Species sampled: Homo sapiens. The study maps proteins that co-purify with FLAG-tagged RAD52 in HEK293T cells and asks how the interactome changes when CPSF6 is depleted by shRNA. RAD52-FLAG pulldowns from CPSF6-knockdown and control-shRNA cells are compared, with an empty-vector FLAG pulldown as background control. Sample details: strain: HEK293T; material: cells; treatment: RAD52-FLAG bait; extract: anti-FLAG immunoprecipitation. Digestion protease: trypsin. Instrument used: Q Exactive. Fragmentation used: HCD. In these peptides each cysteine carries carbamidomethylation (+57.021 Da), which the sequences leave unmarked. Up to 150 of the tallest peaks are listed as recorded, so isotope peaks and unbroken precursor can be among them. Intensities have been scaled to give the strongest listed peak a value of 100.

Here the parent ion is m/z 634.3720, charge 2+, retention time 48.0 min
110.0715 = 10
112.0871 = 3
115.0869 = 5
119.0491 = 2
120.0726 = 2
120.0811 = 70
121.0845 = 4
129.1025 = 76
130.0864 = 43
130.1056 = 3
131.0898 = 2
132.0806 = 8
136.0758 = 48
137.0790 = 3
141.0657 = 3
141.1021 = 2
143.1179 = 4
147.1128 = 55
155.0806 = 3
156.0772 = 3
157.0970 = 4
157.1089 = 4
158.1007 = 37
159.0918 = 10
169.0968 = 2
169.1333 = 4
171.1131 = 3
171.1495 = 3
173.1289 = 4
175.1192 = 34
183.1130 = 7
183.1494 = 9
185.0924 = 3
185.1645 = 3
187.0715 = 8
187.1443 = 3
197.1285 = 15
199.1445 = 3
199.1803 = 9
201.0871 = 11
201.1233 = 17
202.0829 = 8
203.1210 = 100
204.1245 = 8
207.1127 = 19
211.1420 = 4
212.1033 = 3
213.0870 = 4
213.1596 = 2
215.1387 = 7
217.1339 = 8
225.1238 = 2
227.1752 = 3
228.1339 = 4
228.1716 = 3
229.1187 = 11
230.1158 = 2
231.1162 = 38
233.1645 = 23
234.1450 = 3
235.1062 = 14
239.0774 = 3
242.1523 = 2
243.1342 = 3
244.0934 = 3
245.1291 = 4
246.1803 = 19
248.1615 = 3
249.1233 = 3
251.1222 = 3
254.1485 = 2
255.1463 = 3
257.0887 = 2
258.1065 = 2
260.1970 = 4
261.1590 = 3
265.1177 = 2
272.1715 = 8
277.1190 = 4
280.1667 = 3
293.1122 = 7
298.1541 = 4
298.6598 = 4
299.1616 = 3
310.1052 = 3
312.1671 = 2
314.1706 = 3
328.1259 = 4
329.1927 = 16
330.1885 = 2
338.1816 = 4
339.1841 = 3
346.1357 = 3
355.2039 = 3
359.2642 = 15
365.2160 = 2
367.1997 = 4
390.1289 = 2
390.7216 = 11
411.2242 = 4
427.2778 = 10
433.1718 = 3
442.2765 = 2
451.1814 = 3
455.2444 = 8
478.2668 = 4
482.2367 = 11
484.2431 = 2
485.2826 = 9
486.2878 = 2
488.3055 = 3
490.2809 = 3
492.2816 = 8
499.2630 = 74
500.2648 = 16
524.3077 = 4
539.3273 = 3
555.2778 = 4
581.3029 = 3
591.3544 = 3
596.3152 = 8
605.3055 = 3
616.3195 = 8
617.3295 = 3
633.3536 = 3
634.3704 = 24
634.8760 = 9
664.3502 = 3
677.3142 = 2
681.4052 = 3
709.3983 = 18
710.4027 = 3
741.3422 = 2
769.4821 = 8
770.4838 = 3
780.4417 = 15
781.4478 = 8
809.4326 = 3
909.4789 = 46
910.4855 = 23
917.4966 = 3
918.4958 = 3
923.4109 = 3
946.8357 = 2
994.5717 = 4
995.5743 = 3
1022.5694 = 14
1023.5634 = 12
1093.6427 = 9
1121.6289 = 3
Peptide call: RVQDPLAELVK
Confidence in the match: 0.99
Other contenders: none
Calculated monoisotopic mass: 1266.7296 Da
Precursor error: -0.1 ppm
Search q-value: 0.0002
Protein: S1 RNA-binding domain-containing protein 1 (SRBD1, Q8N5C6)
Species: Homo sapiens
Residues whose order the peaks leave open: R1-D4
Peaks accounted for: 112.0871 (immonium R-NH3) | 129.1025 (y1-H2O) | 130.0864 (y1-NH3) | 130.1056 (y1-H2O+i) | 131.0898 (y1-NH3+i) | 147.1128 (y1) | 228.1716 (y2-H2O) | 246.1803 (y2) | 298.6598 (b5²⁺) | 299.1616 (b5²⁺+i) | 314.1706 (internal LAE) | 355.2039 (b6²⁺) | 359.2642 (y3) | 390.7216 (b7²⁺) | 411.2242 (internal PLAE) | 455.2444 (b8²⁺) | 482.2367 (b4-NH3) | 488.3055 (y4) | 499.2630 (b4) | 500.2648 (b4+i) | 524.3077 (internal PLAEL) | 596.3152 (b5) | 634.3704 (p²⁺) | 634.8760 (p²⁺+i) | 681.4052 (a6) | 709.3983 (b6) | 710.4027 (b6+i) | 769.4821 (y7) | 770.4838 (y7+i) | 780.4417 (b7) | 781.4478 (b7+i) | 909.4789 (b8) | 910.4855 (b8+i) | 994.5717 (a9) | 995.5743 (a9+i) | 1022.5694 (b9) | 1093.6427 (a10) | 1121.6289 (b10)